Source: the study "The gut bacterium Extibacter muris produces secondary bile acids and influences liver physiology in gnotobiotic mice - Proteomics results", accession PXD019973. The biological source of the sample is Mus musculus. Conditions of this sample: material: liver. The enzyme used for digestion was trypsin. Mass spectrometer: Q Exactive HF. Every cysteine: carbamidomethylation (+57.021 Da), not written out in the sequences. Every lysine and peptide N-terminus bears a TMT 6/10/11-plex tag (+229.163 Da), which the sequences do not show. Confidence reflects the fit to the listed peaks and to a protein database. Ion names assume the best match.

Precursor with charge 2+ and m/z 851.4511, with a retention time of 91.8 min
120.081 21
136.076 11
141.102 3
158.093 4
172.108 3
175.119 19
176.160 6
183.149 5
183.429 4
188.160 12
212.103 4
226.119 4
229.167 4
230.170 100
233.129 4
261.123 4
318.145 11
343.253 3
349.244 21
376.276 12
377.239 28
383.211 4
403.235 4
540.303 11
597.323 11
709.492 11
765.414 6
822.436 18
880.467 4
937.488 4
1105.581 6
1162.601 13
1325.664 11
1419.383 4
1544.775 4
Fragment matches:
m/z 175.119: y1
m/z 880.467: y8
m/z 937.488: y9
m/z 1105.581: y11
m/z 1162.601: y12
m/z 1325.664: y13
m/z 377.239: b1
m/z 540.303: b2
m/z 597.323: b3
m/z 765.414: b5
m/z 822.436: b6
m/z 158.093: y1-NH3
m/z 349.244: a1
m/z 226.119: internal GPA
m/z 233.129: internal PY-CO
m/z 261.123: internal PY
m/z 318.145: internal YGP
m/z 120.081: immonium F
m/z 136.076: immonium Y
m/z 230.170: cleaved tag
Potential peptides:
#1 FYGPAGPYGIFAGR - 0.90
Elemental formula: C80[13C]4H117N18[15N]O19
Calculated monoisotopic mass: 1700.8878 Da
Share of listed intensity explained: 79%
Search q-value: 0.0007
From protein: Membrane-associated progesterone receptor component 2 (Pgrmc2, Q80UU9)
Location: 130-143
Order not shown by the fragments: P4-A5, P7-G13